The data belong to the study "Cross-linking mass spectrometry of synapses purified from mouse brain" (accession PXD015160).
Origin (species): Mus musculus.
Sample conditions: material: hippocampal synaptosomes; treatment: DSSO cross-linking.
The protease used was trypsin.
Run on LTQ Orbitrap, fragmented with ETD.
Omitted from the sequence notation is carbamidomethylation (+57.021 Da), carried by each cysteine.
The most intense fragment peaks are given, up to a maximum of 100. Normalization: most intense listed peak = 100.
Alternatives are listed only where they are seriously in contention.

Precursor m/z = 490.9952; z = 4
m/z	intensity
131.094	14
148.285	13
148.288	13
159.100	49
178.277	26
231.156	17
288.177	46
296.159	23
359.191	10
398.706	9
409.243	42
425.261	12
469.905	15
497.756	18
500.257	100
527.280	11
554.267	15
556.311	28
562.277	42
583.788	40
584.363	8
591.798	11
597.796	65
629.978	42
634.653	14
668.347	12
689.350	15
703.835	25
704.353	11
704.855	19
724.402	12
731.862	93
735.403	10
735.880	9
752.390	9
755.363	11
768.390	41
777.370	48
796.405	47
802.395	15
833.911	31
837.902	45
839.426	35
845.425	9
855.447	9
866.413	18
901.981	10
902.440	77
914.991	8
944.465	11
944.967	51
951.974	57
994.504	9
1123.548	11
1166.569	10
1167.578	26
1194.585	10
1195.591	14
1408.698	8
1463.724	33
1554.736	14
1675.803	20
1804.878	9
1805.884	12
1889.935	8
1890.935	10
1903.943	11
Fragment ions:
mz,ion
425.26,y3+
855.45,y7+
1903.94,y18+
159.10,z1+
296.16,z2+
409.24,z3+
556.31,z4+
768.39,z6+
839.43,z7+
1166.57,z10+
583.79,z10++
731.86,z14++
837.90,z16++
866.41,z17++
944.47,z18++
629.98,z18+++
231.16,c2+
288.18,c3+
500.26,c5+
668.35,c7+
796.41,c9+
398.71,c9++
994.50,c11+
497.76,c11++
1123.55,c12+
562.28,c12++
1194.59,c13+
597.80,c13++
703.84,c15++
777.37,c16++
833.91,c17++
902.44,c18++
1167.58,z10+H+
1463.72,z14+H+
1675.80,z16+H+
First choice: GRGDPAPAGTPEADPFLHR 0.99
PTMs: none
Calculated monoisotopic mass: 1959.9551 Da
Precursor mass error: -1.7 ppm
Explained intensity: 71%
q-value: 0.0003
Order taken from the database: D4-P5, A6-P7, A8-G9, T10-P11, D14-P15